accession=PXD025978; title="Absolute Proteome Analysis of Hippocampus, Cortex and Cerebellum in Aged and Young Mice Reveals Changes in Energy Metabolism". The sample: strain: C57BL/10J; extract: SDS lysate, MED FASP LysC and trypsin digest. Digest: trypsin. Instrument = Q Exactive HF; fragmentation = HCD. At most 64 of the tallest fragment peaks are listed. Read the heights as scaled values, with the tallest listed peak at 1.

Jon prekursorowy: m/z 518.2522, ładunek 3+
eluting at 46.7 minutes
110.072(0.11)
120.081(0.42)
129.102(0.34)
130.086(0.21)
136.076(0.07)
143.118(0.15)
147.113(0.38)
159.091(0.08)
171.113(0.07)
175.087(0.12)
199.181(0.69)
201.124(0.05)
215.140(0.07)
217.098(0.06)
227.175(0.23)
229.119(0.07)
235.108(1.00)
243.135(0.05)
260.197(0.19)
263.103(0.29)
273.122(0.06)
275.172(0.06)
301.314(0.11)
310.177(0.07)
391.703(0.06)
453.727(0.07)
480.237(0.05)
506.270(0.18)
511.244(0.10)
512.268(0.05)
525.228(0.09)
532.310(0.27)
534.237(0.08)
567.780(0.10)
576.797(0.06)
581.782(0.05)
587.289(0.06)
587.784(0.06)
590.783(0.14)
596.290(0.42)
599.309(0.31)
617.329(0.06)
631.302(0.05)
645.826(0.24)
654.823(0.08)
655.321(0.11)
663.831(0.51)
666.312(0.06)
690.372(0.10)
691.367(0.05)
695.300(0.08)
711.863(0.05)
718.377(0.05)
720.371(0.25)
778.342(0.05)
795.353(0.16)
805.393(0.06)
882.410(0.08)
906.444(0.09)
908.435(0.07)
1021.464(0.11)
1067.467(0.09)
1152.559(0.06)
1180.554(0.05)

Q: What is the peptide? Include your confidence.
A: DFVGLDTDSRHYK
Assignment confidence: near certain, 99%
Other contenders: n/a

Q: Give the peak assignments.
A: 147.113 [y1 +K] | 310.177 [y2 +Y] | 690.372 [y5 +SRH] | 805.393 [y6 +D] | 906.444 [y7 +T] | 453.727 [y7^2+] | 1021.464 [y8 +D] | 511.244 [y8^2+] | 567.780 [y9^2+ +L] | 596.290 [y10^2+ +G] | 645.826 [y11^2+ +V] | 263.103 [b2 +DF] | 129.102 [y1-H2O] | 130.086 [y1-NH3] | 587.289 [y10-H2O^2+] | 587.784 [y10-NH3^2+] | 695.300 [b12-NH3^2+] | 235.108 [a2] | 143.118 [internal GL-CO] | 171.113 [internal GL] | 201.124 [internal LD-CO] | 229.119 [internal LD] | 110.072 [immonium H] | 120.081 [immonium F] | 136.076 [immonium Y]

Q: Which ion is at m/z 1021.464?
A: mz=1021.464; ion=y8; description=the last 8 residues (DTDSRHYK), charge 1+

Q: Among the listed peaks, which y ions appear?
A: y1, y2, y5, y6, y7, y8, y9, y10 and y11.

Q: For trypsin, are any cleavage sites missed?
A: 1 (after R10).